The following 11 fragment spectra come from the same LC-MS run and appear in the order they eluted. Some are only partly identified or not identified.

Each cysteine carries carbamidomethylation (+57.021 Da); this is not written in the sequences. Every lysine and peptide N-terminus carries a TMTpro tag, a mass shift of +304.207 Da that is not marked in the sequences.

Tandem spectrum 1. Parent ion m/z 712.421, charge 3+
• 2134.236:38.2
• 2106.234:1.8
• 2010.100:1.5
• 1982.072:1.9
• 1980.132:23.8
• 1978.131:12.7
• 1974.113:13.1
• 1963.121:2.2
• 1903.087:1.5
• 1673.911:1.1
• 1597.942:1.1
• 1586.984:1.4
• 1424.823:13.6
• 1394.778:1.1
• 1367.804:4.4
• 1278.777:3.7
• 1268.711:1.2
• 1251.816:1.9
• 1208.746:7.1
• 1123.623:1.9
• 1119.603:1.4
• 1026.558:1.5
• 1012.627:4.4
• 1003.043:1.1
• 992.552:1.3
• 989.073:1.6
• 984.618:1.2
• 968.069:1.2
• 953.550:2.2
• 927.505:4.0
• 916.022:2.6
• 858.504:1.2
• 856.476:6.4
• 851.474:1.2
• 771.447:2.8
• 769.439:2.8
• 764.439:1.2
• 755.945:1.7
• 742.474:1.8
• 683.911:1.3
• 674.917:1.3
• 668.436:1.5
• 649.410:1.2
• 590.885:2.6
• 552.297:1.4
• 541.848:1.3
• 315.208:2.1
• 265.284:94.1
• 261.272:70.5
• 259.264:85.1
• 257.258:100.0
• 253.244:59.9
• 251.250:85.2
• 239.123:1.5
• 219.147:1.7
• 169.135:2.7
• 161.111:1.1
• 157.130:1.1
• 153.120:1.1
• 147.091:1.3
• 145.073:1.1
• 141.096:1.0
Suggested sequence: SKTSPVASGSSSK
Assignment confidence: 0.90
PTMs: only the fixed ones; Chemical formula: C73[13C]21H162N18[15N]6O30; Calculated monoisotopic mass: 2134.2415 Da
Matched peaks: 674.917 (b8-H2O++) | 683.911 (b8++) | 755.945 (b10++) | 769.439 (y5) | 856.476 (y6) | 927.505 (y7) | 1012.627 (b4) | 1026.558 (y8) | 1123.623 (y9) | 1208.746 (b6)

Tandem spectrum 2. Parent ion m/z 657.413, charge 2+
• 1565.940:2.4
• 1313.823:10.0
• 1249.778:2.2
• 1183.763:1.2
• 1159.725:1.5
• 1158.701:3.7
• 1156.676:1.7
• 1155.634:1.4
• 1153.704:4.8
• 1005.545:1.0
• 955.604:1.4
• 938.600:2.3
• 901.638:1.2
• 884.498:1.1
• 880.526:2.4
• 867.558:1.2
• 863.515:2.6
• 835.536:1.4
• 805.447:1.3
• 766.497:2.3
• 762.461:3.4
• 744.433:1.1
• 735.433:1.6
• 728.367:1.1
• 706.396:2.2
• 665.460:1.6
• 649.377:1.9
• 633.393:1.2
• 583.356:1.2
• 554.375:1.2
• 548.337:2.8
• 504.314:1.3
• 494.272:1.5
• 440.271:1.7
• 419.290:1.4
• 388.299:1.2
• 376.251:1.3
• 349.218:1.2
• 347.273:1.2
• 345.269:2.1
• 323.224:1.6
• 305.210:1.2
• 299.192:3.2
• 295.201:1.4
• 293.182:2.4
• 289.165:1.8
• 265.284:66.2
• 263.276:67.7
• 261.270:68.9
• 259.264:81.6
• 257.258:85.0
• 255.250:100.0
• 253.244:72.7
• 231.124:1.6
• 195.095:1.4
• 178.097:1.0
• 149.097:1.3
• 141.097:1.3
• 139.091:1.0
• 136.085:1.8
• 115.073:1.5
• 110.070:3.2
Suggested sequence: AATTLTK
Assignment confidence: 0.90
PTMs: only the fixed ones; Chemical formula: C46[13C]14H106N10[15N]4O17; Calculated monoisotopic mass: 1312.8211 Da; Protein: Condensin complex subunit 2 (Ncaph, A0A9J7JTW2); Position in protein: 482-488; Species: Cricetulus griseus
Matched peaks: 376.251 (b1) | 419.290 (a2) | 548.337 (b3) | 649.377 (b4) | 665.460 (y3) | 762.461 (b5) | 766.497 (y4) | 863.515 (b6) | 867.558 (y5) | 938.600 (y6) | 1313.823 (precursor)

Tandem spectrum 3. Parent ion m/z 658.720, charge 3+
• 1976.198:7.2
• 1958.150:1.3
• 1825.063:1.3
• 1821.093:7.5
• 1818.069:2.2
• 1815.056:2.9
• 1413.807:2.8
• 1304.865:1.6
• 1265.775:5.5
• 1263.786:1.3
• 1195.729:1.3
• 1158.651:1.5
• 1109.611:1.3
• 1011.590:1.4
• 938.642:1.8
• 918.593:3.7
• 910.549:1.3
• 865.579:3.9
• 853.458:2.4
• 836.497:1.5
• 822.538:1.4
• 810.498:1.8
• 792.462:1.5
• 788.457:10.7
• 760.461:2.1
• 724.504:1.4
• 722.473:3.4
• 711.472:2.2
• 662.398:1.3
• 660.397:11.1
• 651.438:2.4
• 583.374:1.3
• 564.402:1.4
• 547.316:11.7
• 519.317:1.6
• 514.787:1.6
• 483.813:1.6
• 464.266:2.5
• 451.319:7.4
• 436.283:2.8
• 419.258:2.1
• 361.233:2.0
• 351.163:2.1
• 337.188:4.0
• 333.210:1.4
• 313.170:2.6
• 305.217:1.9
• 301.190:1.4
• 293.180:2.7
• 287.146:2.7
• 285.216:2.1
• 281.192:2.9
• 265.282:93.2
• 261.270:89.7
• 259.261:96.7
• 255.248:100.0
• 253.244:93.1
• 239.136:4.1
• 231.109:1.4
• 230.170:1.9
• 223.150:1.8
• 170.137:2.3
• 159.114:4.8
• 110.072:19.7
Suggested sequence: NQLQHMPVASIK
Assignment confidence: 0.90
PTMs: only the fixed ones; Chemical formula: C75[13C]14H150N20[15N]4O23S; Calculated monoisotopic mass: 1973.1377 Da
Matched peaks: 110.072 (imm(H)) | 419.258 (b1) | 451.319 (y1) | 519.317 (a2) | 547.316 (b2) | 564.402 (y2) | 651.438 (y3) | 660.397 (b3) | 722.473 (y4) | 760.461 (a4) | 788.457 (b4) | 918.593 (y6)

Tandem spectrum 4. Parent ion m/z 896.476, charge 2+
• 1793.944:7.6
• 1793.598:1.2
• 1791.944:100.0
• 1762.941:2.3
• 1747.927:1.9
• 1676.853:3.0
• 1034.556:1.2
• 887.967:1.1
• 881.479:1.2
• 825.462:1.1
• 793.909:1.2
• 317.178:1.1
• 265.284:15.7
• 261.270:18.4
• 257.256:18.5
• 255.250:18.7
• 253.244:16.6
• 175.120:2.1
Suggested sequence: GLGNTWTPVCNIR
Assignment confidence: 0.60
Matched peaks: 175.120 (y1) | 887.967 (precursor-NH3++) | 1034.556 (b7) | 1791.944 (precursor)

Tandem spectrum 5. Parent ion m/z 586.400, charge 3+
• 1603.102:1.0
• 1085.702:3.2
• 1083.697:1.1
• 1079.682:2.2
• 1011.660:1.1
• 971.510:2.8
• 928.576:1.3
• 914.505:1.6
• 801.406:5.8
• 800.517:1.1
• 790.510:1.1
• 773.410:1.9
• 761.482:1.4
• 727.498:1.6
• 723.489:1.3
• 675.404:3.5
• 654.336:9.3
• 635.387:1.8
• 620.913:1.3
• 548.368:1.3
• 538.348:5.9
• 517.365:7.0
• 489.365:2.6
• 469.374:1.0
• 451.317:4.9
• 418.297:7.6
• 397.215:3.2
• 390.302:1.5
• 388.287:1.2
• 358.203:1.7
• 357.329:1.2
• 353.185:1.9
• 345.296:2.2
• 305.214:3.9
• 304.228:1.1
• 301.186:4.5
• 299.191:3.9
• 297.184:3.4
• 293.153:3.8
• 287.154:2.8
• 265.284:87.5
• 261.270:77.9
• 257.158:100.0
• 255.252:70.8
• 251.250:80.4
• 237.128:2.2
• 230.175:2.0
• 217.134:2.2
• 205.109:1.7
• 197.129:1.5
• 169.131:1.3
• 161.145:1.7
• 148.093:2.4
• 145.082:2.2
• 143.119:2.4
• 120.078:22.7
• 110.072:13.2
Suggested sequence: LVPFLKK
Assignment confidence: 0.90
PTMs: only the fixed ones; Chemical formula: C67[13C]21H148N12[15N]6O17; Calculated monoisotopic mass: 1756.1796 Da
Matched peaks: 120.078 (imm(F)) | 305.214 (whole tag) | 390.302 (a1) | 418.297 (b1) | 451.317 (y1) | 489.365 (a2) | 517.365 (b2) | 620.913 (y5++) | 761.482 (b4)
Likely interfering peptide: FSDFLGLHSK, charge 3, m/z 587.00; its peaks: 538.348 (y2) | 654.336 (b3) | 675.404 (y3) | 801.406 (b4) | 971.510 (b6)

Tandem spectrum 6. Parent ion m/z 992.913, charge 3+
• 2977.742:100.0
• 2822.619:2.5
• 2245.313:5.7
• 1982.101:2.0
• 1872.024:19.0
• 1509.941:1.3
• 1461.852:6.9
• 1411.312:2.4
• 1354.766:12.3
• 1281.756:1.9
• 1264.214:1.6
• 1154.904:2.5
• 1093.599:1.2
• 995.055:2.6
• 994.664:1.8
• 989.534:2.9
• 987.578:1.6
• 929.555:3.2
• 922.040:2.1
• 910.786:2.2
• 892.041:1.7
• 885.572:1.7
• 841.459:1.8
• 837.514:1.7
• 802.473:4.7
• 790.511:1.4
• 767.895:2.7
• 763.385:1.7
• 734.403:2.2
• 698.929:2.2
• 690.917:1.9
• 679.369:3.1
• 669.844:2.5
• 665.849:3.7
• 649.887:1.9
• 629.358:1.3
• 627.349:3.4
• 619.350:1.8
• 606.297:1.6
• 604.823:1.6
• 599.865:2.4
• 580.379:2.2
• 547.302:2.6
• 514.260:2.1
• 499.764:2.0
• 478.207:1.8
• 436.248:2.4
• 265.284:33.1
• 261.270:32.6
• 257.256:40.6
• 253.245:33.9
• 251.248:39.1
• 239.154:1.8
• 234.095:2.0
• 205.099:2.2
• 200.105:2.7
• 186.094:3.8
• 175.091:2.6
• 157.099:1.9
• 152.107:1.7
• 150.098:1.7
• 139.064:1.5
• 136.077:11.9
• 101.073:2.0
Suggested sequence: NAQLAQYNFILVVGEKEK
Assignment confidence: 0.90
PTMs: only the fixed ones; Chemical formula: C118[13C]21H225N27[15N]6O37; Calculated monoisotopic mass: 2975.7266 Da
Matched peaks: 136.077 (imm(Y)) | 599.865 (y5++) | 698.929 (y7++) | 802.473 (b5) | 885.572 (y10++) | 994.664 (y3-H2O) | 1093.599 (b7) | 1509.941 (y8)

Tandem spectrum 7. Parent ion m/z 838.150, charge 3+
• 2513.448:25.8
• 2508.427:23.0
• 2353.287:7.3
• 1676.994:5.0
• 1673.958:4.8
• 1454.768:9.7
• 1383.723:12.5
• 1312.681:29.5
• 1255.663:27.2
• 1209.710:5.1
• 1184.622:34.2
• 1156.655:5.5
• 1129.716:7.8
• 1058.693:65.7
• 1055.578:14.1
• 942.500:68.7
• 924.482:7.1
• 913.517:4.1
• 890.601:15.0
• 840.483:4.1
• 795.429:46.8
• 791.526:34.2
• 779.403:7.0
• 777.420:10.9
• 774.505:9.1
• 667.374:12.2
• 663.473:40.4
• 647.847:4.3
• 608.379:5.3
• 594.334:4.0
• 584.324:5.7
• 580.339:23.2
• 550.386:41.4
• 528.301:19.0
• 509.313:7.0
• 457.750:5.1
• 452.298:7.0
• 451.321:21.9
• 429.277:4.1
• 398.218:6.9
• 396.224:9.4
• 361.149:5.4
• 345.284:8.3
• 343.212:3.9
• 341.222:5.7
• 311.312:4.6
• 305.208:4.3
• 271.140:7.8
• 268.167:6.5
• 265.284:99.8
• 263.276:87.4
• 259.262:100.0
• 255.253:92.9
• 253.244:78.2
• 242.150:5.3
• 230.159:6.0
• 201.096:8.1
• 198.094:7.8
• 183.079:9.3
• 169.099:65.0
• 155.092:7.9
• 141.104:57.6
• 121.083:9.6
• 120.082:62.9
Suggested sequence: FQSQFLEAGAAPAVQLVK
Assignment confidence: 0.99
PTMs: only the fixed ones; Chemical formula: C104[13C]14H188N24[15N]4O31; Calculated monoisotopic mass: 2511.4346 Da
Matched peaks: 120.082 (imm(F)) | 169.099 (internal AP) | 242.150 (internal QL) | 268.167 (internal PAV) | 271.140 (internal AGAA) | 396.224 (internal PAVQ) | 451.321 (y1) | 550.386 (y2) | 580.339 (b2) | 608.379 (internal PAVQLV) | 663.473 (y3) | 667.374 (b3) | 774.505 (y4-NH3) | 777.420 (b4-H2O) | 791.526 (y4) | 795.429 (b4) | 890.601 (y5) | 924.482 (b5-H2O) | 942.500 (b5) | 1055.578 (b6) | 1058.693 (y7) | 1129.716 (y8) | 1184.622 (b7) | 1255.663 (b8) | 1312.681 (b9) | 1383.723 (b10) | 1454.768 (b11)

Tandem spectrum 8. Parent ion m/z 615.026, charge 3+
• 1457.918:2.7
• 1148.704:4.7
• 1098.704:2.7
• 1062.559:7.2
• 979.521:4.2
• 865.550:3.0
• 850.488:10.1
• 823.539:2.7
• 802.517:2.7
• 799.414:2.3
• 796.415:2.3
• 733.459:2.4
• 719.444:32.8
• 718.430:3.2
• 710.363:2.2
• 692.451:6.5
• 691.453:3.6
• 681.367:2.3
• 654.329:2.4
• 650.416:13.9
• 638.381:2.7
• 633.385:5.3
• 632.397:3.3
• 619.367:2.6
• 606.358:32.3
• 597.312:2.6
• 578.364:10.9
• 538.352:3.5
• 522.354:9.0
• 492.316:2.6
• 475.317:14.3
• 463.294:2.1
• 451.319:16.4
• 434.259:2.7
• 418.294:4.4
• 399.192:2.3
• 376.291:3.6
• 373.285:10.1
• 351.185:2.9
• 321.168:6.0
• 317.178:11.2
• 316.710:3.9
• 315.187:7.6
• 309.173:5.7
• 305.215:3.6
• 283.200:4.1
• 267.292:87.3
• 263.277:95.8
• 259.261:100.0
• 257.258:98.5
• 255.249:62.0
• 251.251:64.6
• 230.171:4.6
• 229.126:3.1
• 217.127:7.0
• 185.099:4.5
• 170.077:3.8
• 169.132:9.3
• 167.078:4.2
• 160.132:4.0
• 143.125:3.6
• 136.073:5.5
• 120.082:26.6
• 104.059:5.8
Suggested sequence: LGMLMETIQAK
Assignment confidence: 0.99
PTMs: only the fixed ones; Chemical formula: C69[13C]14H145N15[15N]4O22S2; Calculated monoisotopic mass: 1842.0604 Da
Matched peaks: 305.215 (whole tag) | 418.294 (b1) | 451.319 (y1) | 475.317 (b2) | 522.354 (y2) | 578.364 (a3) | 606.358 (b3) | 619.367 (y8++) | 633.385 (y3-NH3) | 650.416 (y3) | 719.444 (b4) | 850.488 (b5) | 979.521 (b6) | 1062.559 (b7-H2O)

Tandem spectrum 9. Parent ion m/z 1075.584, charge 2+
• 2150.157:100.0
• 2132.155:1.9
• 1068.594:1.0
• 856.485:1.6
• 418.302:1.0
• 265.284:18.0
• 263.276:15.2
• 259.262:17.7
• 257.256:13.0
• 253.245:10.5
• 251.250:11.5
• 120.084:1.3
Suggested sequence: LFGFSPAWDLTCK
Assignment confidence: 0.60
Matched peaks: 418.302 (b1) | 856.485 (b5) | 2150.157 (precursor)

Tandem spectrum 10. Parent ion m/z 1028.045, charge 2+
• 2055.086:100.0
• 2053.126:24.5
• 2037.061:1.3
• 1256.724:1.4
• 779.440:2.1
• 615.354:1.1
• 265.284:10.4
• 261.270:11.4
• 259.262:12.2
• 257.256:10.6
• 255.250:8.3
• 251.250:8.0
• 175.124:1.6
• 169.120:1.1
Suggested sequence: MTELFQSLADLNNVR
Assignment confidence: 0.60
Matched peaks: 615.354 (y5) | 779.440 (b4) | 2055.086 (precursor)

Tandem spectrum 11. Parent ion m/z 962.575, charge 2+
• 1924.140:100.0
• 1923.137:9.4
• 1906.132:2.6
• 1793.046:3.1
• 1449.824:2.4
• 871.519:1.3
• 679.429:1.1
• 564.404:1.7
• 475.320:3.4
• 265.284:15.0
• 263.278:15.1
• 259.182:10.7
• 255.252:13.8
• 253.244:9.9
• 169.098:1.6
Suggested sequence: FLAWYFLDLK
Assignment confidence: 0.60
Matched peaks: 564.404 (y2) | 679.429 (y3)

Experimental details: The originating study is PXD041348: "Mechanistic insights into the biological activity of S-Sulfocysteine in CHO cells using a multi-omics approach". The sample was obtained from Cricetulus griseus. Digested with trypsin. Instrument used: timsTOF Pro.